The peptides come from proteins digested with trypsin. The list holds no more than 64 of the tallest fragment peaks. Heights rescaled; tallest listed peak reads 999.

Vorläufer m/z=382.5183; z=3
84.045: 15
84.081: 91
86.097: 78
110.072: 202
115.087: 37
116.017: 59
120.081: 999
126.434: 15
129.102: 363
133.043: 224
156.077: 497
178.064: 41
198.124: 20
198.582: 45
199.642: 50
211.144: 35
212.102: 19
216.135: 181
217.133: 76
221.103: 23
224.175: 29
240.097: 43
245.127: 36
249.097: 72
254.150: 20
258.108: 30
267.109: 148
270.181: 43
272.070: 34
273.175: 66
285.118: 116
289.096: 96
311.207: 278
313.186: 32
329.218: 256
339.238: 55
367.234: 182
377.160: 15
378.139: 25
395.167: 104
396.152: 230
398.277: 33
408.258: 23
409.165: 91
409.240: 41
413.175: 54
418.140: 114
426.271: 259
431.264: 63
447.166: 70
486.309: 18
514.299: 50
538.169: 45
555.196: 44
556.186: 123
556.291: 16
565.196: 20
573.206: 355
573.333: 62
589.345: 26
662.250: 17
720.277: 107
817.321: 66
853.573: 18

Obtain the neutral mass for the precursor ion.
Evaluating 3 × (m/z − 1.00728) gives 1144.533 Da.

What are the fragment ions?
84.045: immonium E-H2O | 84.081: immonium K-NH3 | 86.097: immonium L/I | 110.072: immonium H | 120.081: immonium F | 133.043: immonium C(cam) | 156.077: y1+ | 198.124: b2-H2O+ | 198.582: y3-NH3++ | 211.144: internal LP | 216.135: b2+ | 217.133: internal PF-CO | 240.097: internal QE-H2O | 245.127: internal PF | 258.108: internal QE | 267.109: y2-H2O+ | 285.118: y2+ | 289.096: internal C(cam)Q | 311.207: b3-H2O+ | 329.218: b3+ | 339.238: internal KLP | 395.167: y3-H2O+ | 396.152: y3-NH3+ | 398.277: a4+ | 408.258: b4-H2O+ | 409.165: y6++ | 409.240: b4-NH3+ | 413.175: y3+ | 418.140: internal C(cam)QE | 426.271: b4+ | 486.309: internal KLPF | 555.196: y4-H2O+ | 556.186: y4-NH3+ | 573.206: y4+ | 573.333: b5+ | 720.277: y5+ | 817.321: y6+

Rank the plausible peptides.
#1 SKLPFC(cam)QEH (prob. 0.99)

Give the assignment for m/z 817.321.
The identity of the m/z 817.321 peak is y6+: the last 6 residues (PFCQEH), charge 1+.